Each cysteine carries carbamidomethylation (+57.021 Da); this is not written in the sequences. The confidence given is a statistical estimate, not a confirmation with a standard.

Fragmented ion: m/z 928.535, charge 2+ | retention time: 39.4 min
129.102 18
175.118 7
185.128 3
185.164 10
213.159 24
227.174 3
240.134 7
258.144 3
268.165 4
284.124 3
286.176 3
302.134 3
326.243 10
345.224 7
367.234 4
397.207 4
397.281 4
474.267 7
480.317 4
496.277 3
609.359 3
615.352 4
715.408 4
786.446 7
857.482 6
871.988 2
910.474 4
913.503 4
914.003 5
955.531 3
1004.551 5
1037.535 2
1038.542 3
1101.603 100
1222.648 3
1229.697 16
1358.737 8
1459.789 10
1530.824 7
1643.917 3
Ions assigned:
175.12	y(1)+
345.22	y(3)+
474.27	y(4)+
715.41	y(7)+
786.45	y(8)+
857.48	y(9)+
1004.55	y(10)+
1101.60	y(11)+
1229.70	y(12)+
615.35	y(12)++
1358.74	y(13)+
1459.79	y(14)+
1530.82	y(15)+
1643.92	y(16)+
213.16	b(2)+
326.24	b(3)+
397.28	b(4)+
480.32	b(5)-H2O+
609.36	b(6)-H2O+
185.16	a(2)+
185.13	internal IA
227.17	internal LI
240.13	internal EK-H2O
258.14	internal EK
268.17	internal IAT-H2O
284.12	internal ATE-H2O
286.18	internal IAT
302.13	internal ATE
First choice: VLIATEKPFAAAAVEGIR
Assignment confidence: secure
Molecular formula: C85H142N22O24; Explained intensity: 84%; Backbone bonds with an ion: 13 of 17; Observed mass: 1855.055 Da; Order not fixed by the main ion series: V1-L2, A12-V14, G16-I17

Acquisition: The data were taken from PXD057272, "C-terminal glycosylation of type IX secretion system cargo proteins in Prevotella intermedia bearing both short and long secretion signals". Source organism: Prevotella intermedia ATCC 25611 = DSM 20706. The sample: strain: ATCC 25611; medium: brain-heart infusion and tryptic soy broth with hemin, vitamin K and cysteine; time: 24 h growth. Digestion of the proteins employed trypsin. Acquisition was done on Orbitrap Fusion Lumos.